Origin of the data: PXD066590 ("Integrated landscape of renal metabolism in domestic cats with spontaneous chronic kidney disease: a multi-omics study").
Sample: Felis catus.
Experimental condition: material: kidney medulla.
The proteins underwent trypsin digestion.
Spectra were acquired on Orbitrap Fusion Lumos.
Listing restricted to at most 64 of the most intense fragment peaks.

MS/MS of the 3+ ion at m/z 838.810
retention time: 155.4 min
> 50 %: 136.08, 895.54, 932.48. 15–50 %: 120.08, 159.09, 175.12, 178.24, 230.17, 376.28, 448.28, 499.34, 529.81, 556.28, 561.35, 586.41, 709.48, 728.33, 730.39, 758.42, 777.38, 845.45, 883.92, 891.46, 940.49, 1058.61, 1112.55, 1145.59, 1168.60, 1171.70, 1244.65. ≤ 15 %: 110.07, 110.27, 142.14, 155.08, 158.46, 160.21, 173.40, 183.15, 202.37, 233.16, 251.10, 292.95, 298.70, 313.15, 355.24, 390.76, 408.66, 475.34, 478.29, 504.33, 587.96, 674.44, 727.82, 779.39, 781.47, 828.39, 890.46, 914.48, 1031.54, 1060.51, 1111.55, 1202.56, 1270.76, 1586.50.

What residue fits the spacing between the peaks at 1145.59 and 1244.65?
Here the gap is 99.06, a match for valine (V) with its residue mass of 99.07.

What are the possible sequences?
  [+229.1629]-VLGPLADYLVVNVSSPNTTGLR: very strong, 99%

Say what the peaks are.
mz,ion
175.12,y1
758.42,y7
845.45,y8
932.48,y9
1031.54,y10
1145.59,y11
1244.65,y12
499.34,b3
709.48,b5
895.54,b7
1058.61,b8
1171.70,b9
1270.76,b10
313.15,int PNT
136.08,imm Y
230.17,cleaved tag

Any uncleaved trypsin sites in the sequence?
Zero.